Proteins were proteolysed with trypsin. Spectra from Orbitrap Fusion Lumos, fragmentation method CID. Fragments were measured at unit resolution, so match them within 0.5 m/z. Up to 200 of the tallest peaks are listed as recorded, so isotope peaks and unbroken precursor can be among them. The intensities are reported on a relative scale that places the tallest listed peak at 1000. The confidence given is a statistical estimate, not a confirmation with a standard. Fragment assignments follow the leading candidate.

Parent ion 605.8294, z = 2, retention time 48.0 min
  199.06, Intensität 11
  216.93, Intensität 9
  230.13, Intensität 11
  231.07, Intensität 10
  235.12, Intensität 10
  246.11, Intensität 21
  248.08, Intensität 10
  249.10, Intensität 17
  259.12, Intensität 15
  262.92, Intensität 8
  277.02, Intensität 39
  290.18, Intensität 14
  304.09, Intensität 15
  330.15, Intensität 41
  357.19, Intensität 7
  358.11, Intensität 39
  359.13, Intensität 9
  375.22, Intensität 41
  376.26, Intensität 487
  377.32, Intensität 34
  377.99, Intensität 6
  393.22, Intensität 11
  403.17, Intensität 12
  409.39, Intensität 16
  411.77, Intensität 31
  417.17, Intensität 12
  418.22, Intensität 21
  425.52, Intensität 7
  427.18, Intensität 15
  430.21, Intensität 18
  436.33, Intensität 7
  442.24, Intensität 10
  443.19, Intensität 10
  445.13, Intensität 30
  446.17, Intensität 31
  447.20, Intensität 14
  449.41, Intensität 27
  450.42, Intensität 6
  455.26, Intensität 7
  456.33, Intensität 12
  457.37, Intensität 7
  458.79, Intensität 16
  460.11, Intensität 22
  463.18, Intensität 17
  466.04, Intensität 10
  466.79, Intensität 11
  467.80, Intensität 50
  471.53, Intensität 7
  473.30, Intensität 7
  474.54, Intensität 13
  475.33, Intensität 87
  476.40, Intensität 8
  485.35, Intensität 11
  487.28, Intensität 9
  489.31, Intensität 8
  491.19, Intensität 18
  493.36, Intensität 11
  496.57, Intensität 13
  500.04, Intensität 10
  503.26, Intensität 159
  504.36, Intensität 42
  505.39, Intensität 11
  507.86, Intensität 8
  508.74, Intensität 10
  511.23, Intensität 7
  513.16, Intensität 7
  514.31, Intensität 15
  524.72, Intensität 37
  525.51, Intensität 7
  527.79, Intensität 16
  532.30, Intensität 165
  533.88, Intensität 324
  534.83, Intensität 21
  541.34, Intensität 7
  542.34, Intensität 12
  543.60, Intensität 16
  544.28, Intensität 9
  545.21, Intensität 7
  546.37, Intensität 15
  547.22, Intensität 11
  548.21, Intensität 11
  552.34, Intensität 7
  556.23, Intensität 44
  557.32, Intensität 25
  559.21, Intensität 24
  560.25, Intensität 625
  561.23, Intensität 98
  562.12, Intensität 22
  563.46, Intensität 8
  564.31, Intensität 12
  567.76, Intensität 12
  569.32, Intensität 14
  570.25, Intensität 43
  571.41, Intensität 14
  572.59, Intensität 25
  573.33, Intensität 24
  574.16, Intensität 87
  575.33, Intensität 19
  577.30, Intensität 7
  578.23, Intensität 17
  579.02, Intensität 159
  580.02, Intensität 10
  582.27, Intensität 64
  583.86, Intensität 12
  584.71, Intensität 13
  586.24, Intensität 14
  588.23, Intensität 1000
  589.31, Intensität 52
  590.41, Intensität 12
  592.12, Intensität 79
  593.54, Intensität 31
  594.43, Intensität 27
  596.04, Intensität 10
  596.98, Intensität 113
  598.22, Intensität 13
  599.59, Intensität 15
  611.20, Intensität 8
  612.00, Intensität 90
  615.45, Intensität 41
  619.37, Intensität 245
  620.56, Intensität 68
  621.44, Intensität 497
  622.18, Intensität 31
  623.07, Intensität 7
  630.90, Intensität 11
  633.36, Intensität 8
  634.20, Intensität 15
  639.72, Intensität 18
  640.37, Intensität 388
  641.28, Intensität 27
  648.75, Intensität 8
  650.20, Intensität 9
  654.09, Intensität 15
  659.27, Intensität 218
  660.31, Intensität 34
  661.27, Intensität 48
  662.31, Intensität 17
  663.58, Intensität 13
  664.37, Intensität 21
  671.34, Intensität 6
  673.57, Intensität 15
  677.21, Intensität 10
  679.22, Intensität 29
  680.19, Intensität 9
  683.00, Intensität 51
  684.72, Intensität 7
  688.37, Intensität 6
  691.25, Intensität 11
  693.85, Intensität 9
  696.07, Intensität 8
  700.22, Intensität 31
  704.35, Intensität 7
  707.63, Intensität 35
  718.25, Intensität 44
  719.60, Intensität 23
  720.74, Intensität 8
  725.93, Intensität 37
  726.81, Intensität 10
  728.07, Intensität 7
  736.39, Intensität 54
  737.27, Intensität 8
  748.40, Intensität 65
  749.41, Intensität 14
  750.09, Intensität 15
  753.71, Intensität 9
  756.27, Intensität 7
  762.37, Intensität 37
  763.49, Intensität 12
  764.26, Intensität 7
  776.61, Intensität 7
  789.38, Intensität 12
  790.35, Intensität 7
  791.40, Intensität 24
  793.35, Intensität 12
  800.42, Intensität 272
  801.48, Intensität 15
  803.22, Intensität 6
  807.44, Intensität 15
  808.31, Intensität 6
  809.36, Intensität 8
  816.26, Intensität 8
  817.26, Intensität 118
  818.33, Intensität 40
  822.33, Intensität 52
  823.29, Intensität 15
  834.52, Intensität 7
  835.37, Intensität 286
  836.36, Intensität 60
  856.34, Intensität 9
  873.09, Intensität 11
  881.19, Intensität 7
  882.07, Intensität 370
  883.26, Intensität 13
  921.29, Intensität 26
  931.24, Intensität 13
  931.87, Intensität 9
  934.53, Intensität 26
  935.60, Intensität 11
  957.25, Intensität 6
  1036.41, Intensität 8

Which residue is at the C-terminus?
Lysine, K.

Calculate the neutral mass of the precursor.
First m/z − 1.00728, then × 2: 1209.644 Da.

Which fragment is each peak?
| m/z | ion |
|---|---|
| 376.26 | y1 |
| 835.37 | b8 or y6 |
| 619.37 | y4 |
| 532.30 | y3 |
| 817.26 | b8-H2O |
| 596.98 | p-H2O(2+) |
| 475.33 | y2 |
| 574.16 | b5-H2O |
| 620.56 | y4 13C |
| 748.40 | y5 |
| 736.39 | b7 |
| 467.80 | y7(2+) |
| 661.27 | b6-H2O |
| 718.25 | b7-H2O |
| 818.33 | b8-H2O 13C |
| 358.11 | b3-H2O |
| 277.02 | b2 |
| 377.32 | y1 13C |
| 445.13 | b4-H2O |
| 679.22 | b6 |
| 934.53 | y7 |
| 575.33 | b5-H2O 13C |
| 662.31 | b6-H2O 13C |
| 749.41 | y5 13C |
| 935.60 | y7 13C |
| 359.13 | b3-H2O 13C |
| 680.19 | b6 13C |
| 476.40 | y2 13C |
| 737.27 | b7 13C |

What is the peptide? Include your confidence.
EFVSESGVK(tmt), secure

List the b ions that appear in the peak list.
b2, b6 and b7.

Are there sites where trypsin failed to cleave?
No.

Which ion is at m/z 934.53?
The peak at m/z 934.53 belongs to y7, i.e. the last 7 residues (VSESGVK), charge 1+.

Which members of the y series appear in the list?
y1, y2, y3, y4, y5 and y7.